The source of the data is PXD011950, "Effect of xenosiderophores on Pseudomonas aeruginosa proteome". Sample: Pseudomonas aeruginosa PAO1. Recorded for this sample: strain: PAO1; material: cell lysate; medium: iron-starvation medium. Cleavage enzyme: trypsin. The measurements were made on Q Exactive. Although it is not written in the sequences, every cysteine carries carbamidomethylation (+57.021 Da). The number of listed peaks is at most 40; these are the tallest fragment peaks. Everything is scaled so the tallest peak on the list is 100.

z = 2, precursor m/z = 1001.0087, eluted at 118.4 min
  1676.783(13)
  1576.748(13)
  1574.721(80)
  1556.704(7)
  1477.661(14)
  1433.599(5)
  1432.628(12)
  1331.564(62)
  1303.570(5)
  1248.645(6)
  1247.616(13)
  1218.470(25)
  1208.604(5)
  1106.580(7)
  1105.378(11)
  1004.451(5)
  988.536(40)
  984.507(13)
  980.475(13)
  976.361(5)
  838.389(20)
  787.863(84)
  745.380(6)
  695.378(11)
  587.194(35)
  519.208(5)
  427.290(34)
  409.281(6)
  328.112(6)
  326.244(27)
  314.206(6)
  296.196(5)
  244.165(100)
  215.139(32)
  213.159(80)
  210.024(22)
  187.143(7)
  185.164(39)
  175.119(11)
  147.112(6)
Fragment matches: y1 at 147.112, y2 at 244.165, y8 at 988.536, y11 at 1247.616, y13 at 1477.661, y14 at 1574.721, y14++ at 787.863, y15++ at 838.389, b2 at 213.159, b3 at 326.244, b4 at 427.290, y14-H2O at 1556.704, b4-H2O at 409.281, a2 at 185.164, int IT-CO at 187.143, int IT at 215.139, int VIT-H2O at 296.196, int VIT at 314.206, int PN[Deamidated]D at 328.112, int PYEE at 519.208, int PN[Deamidated]DGSD at 587.194, int PYEELI at 745.380
Likeliest peptide: LVITPN[Deamidated]DGSDPYEELIPK
Probability: 0.90
Lower-ranked matches: -
Modified residues: deamidation on N6
Elemental formula: C90H141N19O32
Share of listed intensity explained: 73%
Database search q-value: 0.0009
Protein: DNA-directed RNA polymerase subunit beta' (rpoC, Q9HWC9)
Location: 1175-1192
Protein's organism: Pseudomonas aeruginosa
Order not fixed by the main ion series: L1-V2, N6-D7, G8-D10, P11-I16